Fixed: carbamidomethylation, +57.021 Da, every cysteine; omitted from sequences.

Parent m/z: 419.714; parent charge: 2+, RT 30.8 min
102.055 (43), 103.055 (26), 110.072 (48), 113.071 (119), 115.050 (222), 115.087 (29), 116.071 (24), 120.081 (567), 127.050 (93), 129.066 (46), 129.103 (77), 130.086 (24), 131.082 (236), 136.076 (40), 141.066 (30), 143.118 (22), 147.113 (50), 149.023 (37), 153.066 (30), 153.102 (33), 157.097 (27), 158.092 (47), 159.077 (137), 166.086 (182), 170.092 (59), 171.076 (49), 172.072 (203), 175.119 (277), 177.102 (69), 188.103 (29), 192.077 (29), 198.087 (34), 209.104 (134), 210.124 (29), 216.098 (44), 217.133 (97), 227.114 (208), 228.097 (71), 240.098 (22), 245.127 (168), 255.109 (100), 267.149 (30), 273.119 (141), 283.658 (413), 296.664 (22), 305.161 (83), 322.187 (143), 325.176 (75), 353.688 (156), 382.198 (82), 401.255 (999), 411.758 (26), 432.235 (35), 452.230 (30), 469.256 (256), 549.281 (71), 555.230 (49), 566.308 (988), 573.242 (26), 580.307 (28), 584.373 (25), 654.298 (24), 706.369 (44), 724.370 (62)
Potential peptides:
1) GGGTPFFR 0.99
Molecular formula: C39H55N11O10
Matched intensity: 60%
Cleavages seen: 6 of 7
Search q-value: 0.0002
Residues whose order the peaks leave open: none
Fragment annotation:
m/z 566.31: y4
m/z 120.08: Imm-F
m/z 283.66: y4^2
m/z 175.12: y1
m/z 469.26: y3
m/z 131.08: int. GT-CO
m/z 115.05: b2
m/z 172.07: b3
m/z 245.13: a4
m/z 353.69: y6-H2O^2
m/z 322.19: y2
m/z 273.12: b4
m/z 159.08: int. GT
m/z 255.11: b4-H2O
m/z 305.16: y2-NH3
m/z 382.20: y7-H2O^2
m/z 325.18: y5-H2O^2
m/z 549.28: y4-NH3
m/z 158.09: y1-NH3
m/z 216.10: int. GGT
m/z 706.37: y6-H2O
m/z 198.09: int. GGT-H2O
m/z 141.07: int. GT-H2O
m/z 452.23: y3-NH3

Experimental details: The protease used was trypsin. Peptides were fragmented with HCD and the spectra were recorded on Q Exactive HF.